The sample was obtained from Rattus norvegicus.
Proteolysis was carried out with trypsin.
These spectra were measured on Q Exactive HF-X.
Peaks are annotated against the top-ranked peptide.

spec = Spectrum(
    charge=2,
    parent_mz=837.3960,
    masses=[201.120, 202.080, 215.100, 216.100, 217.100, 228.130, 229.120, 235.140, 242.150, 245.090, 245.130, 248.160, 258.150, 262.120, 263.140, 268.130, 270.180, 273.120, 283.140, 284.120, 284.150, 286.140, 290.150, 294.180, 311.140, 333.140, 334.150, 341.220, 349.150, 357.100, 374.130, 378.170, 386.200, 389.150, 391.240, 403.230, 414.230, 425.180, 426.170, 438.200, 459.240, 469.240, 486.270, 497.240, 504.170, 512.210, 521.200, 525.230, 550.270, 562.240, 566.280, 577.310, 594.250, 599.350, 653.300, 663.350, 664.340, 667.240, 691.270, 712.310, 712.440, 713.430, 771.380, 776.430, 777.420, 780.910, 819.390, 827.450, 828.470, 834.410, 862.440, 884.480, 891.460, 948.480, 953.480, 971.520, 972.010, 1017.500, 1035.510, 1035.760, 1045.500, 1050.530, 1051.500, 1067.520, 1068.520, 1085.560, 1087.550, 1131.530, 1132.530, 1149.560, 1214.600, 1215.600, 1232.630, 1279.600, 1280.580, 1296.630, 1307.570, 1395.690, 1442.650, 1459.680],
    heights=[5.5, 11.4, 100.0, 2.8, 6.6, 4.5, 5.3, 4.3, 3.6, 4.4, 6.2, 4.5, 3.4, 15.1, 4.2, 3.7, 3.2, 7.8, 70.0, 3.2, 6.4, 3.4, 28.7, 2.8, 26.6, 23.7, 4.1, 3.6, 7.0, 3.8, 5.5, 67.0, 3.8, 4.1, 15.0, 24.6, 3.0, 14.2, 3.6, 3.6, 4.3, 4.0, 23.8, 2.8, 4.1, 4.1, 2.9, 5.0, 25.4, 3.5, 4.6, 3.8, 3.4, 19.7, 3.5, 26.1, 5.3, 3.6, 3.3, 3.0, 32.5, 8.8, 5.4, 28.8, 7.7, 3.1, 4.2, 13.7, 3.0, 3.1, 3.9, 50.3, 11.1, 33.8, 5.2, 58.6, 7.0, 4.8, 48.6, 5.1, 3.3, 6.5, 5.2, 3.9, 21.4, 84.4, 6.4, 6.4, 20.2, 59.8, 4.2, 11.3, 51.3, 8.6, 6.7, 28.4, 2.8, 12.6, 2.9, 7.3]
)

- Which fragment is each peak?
  290.150: y2
403.230: y3
550.270: y4
663.350: y5
776.430: y6
891.460: y7
948.480: y8
1035.510: y9
1149.560: y10
1296.630: y11
1459.680: y12
215.100: b2
378.170: b3
525.230: b4
273.120: y2-NH3
386.200: y3-NH3
486.270: y4-CH4SO
599.350: y5-CH4SO
712.440: y6-CH4SO
884.480: y8-CH4SO
971.520: y9-CH4SO
1017.500: y9-H2O
1085.560: y10-CH4SO
1131.530: y10-H2O
1132.530: y10-NH3
566.280: y10-H2O++
1232.630: y11-CH4SO
1279.600: y11-NH3
1395.690: y12-CH4SO
1442.650: y12-NH3
771.380: y13-NH3++
497.240: a4
202.080: NS internal
229.120: DL internal
262.120: FN internal
263.140: VY internal
286.140: GDL internal
311.140: YF internal
349.150: FNS internal
374.130: NSGD internal
425.180: YFN internal
512.210: YFNS internal

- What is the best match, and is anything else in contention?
  DVYFNSGDLLM[Oxidation]IDR (confident)

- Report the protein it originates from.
  Long-chain fatty acid transport protein 2 (Slc27a2, P97524), residues 458 to 471 (shared; other genes: 1).

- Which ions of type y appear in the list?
  y2, y3, y4, y5, y6, y7, y8, y9, y10, y11 and y12.

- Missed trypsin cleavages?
  No.

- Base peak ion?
  At m/z 215.100: b2, corresponding to the first 2 residues (DV), charge 1+.